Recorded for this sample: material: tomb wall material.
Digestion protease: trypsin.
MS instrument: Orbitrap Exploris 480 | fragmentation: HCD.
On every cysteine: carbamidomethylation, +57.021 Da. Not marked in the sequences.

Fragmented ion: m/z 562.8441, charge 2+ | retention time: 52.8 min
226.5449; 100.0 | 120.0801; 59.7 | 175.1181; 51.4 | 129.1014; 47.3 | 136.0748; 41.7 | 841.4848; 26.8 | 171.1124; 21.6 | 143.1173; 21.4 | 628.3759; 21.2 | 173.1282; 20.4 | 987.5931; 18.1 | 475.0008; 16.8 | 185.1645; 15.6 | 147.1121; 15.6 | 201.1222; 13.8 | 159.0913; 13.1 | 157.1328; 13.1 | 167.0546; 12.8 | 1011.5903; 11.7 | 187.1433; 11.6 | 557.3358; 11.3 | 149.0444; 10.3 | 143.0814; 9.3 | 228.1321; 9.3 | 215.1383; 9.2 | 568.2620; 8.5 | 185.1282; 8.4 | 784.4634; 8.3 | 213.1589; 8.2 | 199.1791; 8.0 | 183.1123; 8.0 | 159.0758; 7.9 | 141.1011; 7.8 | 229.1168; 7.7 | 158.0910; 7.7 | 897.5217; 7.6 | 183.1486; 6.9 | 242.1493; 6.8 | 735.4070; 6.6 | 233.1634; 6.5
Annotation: 175.1181 [y1 +R], 557.3358 [y5], 628.3759 [y6 +A], 784.4634 [y8 +GV], 841.4848 [y9 +G], 1011.5903 [y11 +GL], 171.1124 [b2 +IG], 158.0910 [y1-NH3], 143.1173 [a2], 228.1321 [int GLG], 242.1493 [int VAA]
Interpretation: IGLGGVAATPIR
Certainty: 0.50
Runners-up: IGLGGVAATPLR, 0.50